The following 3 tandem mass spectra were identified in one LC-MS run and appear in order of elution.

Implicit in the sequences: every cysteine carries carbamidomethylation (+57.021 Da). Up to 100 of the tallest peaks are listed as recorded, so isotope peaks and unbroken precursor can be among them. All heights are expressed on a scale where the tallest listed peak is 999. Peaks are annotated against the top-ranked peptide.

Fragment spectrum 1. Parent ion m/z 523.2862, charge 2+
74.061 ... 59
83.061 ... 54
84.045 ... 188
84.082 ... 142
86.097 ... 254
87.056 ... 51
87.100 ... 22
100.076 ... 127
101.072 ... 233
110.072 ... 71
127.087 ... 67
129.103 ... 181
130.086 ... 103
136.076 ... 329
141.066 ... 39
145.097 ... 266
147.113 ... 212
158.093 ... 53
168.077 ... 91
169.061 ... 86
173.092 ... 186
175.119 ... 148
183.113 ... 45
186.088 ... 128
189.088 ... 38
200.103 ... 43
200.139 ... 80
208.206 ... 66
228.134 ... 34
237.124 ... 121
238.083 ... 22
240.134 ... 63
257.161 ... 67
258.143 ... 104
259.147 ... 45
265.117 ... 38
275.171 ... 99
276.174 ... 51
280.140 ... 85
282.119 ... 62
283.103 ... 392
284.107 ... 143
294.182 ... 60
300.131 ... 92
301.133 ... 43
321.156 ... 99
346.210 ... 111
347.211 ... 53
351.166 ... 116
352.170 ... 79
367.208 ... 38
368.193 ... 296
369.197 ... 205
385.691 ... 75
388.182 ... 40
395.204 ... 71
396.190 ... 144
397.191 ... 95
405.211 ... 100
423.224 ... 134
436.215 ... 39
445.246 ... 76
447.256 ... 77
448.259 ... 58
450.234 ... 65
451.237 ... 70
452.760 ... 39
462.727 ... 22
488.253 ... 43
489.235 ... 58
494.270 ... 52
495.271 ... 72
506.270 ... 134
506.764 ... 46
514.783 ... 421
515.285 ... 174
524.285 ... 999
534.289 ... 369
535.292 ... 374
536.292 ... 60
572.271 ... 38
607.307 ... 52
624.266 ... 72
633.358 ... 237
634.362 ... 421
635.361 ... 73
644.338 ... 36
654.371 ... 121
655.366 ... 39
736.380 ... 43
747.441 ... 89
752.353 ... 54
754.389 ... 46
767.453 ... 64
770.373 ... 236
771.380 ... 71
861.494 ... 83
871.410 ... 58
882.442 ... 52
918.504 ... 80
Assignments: 147.113 is y1, 275.171 is y2, 346.210 is y3, 447.256 is y4, 534.289 is y5, 633.358 is y6, 186.088 is b2, 300.131 is b3, 129.103 is y1-H2O, 130.086 is y1-NH3, 257.161 is y2-H2O, 258.143 is y2-NH3, 168.077 is b2-H2O, 169.061 is b2-NH3, 282.119 is b3-H2O, 283.103 is b3-NH3, 395.204 is b4-H2O, 396.190 is b4-NH3, 494.270 is b5-H2O, 101.072 is a1, 158.093 is a2, 388.182 is STAQ internal, 74.061 is T immonium, 84.045 is Q-NH3 immonium, 84.082 is K-NH3 immonium, 86.097 is L/I immonium, 87.056 is N immonium, 87.100 is L/I immonium M+1, 259.147 is y2-NH3 M+1, 284.107 is b3-NH3 M+1, 301.133 is b3 M+1, 347.211 is y3 M+1
Proposed peptide: QGNIVSTAQK
Estimated probability: 99%

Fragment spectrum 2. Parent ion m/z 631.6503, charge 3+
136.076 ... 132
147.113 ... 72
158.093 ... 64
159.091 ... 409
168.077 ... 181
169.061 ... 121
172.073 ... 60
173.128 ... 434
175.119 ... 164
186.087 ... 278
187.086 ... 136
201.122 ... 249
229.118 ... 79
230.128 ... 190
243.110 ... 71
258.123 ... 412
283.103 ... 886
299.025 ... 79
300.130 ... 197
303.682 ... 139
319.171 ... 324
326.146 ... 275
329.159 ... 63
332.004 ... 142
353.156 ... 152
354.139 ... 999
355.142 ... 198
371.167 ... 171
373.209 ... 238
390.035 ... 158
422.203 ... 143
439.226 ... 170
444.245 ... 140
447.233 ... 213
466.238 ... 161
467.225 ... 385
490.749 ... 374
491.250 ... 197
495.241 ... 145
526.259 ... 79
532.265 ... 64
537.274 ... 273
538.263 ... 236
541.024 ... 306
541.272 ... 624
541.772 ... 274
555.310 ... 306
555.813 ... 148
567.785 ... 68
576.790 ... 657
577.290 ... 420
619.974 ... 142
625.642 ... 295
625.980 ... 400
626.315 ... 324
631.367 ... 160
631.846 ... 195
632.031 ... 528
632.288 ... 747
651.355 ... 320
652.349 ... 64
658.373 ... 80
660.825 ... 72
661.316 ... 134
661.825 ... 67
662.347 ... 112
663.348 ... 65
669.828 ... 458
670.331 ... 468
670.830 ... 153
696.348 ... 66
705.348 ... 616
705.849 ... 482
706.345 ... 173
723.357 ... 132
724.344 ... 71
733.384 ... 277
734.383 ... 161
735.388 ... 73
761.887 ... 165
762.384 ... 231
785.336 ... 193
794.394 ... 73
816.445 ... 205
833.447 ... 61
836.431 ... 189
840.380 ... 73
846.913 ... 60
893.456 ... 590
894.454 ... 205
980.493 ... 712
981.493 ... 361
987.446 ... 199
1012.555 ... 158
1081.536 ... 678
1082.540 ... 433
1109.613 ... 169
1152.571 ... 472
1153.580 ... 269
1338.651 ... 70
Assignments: 175.119 is y1, 319.171 is y3, 651.355 is y6, 836.431 is y8, 893.456 is y9, 447.233 is y9 2+, 980.493 is y10, 490.749 is y10 2+, 1081.536 is y11, 541.272 is y11 2+, 1152.571 is y12, 576.790 is y12 2+, 1338.651 is y13, 669.828 is y13 2+, 705.348 is y14 2+, 761.887 is y15 2+, 186.087 is b2, 300.130 is b3, 371.167 is b4, 762.384 is y7-NH3, 532.265 is y11-H2O 2+, 567.785 is y12-H2O 2+, 660.825 is y13-H2O 2+, 661.316 is y13-NH3 2+, 696.348 is y14-H2O 2+, 168.077 is b2-H2O, 169.061 is b2-NH3, 283.103 is b3-NH3, 353.156 is b4-H2O, 354.139 is b4-NH3, 466.238 is b5-H2O, 467.225 is b5-NH3, 537.274 is b6-H2O, 538.263 is b6-NH3, 723.357 is b7-H2O, 724.344 is b7-NH3, 794.394 is b8-H2O, 158.093 is a2, 625.642 is precursor-H2O 3+, 625.980 is precursor-NH3 3+, 172.073 is GN internal, 230.128 is AW-CO internal, 243.110 is GNA internal, 258.123 is AW internal, 329.159 is AWA internal, 159.091 is W immonium, 355.142 is b4-NH3 M+1, 491.250 is y10 2+ M+1, 541.772 is y11 2+ M+1, 577.290 is y12 2+ M+1, 626.315 is precursor-NH3 3+ M+1, 670.331 is y13 2+ M+1, 670.830 is y13 2+ M+2, 705.849 is y14 2+ M+1, 706.345 is y14 2+ M+2, 894.454 is y9 M+1, 981.493 is y10 M+1, 1082.540 is y11 M+1, 1153.580 is y12 M+1
Proposed peptide: QGNALAWATSGGQGFKGSR
Estimated probability: 99%

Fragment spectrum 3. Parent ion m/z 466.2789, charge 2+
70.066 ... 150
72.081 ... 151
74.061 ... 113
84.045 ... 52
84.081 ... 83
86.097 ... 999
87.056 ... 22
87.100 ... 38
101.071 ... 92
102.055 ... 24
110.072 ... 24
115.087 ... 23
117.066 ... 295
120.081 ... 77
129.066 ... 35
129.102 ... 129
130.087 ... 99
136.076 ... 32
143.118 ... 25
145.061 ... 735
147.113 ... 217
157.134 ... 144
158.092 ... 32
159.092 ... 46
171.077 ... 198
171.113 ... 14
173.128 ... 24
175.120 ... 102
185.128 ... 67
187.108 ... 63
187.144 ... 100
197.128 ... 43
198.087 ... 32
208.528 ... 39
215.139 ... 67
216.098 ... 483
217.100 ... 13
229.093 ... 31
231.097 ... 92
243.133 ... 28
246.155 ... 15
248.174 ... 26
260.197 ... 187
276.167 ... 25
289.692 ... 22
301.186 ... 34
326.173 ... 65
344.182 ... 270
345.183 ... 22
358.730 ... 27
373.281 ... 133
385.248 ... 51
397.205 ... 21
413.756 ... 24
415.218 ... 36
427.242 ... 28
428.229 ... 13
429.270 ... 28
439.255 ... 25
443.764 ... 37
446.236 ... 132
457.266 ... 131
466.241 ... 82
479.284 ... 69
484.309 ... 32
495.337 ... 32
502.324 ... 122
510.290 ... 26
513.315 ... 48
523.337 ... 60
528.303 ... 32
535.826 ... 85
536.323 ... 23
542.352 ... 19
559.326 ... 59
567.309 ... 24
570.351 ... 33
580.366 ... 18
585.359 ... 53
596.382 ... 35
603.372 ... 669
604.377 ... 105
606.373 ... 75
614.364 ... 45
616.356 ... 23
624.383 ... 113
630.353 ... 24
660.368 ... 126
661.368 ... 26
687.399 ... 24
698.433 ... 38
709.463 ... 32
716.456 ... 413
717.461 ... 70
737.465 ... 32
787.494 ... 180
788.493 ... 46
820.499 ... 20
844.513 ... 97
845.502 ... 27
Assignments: 147.113 is y1, 260.197 is y2, 373.281 is y3, 502.324 is y4, 603.372 is y5, 716.456 is y6, 358.730 is y6 2+, 787.494 is y7, 844.513 is y8, 145.061 is b2, 216.098 is b3, 129.102 is y1-H2O, 130.087 is y1-NH3, 484.309 is y4-H2O, 585.359 is y5-H2O, 385.248 is y7-H2O 2+, 413.756 is y8-H2O 2+, 198.087 is b3-H2O, 117.066 is a2, 101.071 is GA-CO internal, 129.066 is GA internal, 157.134 is AL-CO internal, 185.128 is AL internal, 187.144 is LT-CO internal, 197.128 is LT-H2O internal, 215.139 is LT internal, 231.097 is TE internal, 243.133 is EL internal, 326.173 is LTE-H2O internal, 344.182 is LTE internal, 415.218 is ALTE internal, 457.266 is LTEL internal, 74.061 is T immonium, 84.045 is E-H2O immonium, 84.081 is K-NH3 immonium, 86.097 is L/I immonium, 102.055 is E immonium, 87.100 is L/I immonium M+1, 217.100 is b3 M+1, 345.183 is LTE internal M+1, 604.377 is y5 M+1, 717.461 is y6 M+1, 788.493 is y7 M+1
Proposed peptide: SGALTELLK
Estimated probability: 99%

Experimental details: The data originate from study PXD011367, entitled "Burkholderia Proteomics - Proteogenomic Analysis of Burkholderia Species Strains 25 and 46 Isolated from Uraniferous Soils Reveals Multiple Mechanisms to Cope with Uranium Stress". organism=Burkholderia sp. H5.7(2011). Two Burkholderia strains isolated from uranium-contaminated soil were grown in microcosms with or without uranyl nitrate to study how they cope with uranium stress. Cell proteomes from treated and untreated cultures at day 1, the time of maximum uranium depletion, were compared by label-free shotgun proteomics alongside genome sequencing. Sample conditions: strain: SRS-46; genome: SAMN08567954; material: cells; treatment: untreated (no uranium); dose: 0 µM uranium; time: 1 day; medium: 4 M medium with 0.04% yeast extract. Proteolysis was carried out with trypsin. The instrument used was Q Exactive.